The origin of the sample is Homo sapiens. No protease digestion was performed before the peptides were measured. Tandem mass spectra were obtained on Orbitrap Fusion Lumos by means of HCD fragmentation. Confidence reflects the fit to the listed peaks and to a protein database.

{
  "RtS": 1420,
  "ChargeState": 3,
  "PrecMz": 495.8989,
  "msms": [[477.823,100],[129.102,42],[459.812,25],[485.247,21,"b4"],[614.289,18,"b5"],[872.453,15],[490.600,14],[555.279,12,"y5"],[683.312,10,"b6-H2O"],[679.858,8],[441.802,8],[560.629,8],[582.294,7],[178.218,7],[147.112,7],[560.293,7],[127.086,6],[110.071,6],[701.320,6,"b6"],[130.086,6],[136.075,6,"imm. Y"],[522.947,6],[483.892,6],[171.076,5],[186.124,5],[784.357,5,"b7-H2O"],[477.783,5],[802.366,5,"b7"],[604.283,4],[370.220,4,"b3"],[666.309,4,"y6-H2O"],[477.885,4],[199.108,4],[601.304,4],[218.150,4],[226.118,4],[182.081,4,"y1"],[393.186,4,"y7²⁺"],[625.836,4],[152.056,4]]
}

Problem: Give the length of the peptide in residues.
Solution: It contains 13 residues.

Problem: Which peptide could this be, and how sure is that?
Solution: RVNDESTEGKTSY (firm)

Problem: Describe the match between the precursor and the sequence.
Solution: From the calculated m/z, 495.8987, an error of +0.4 ppm follows.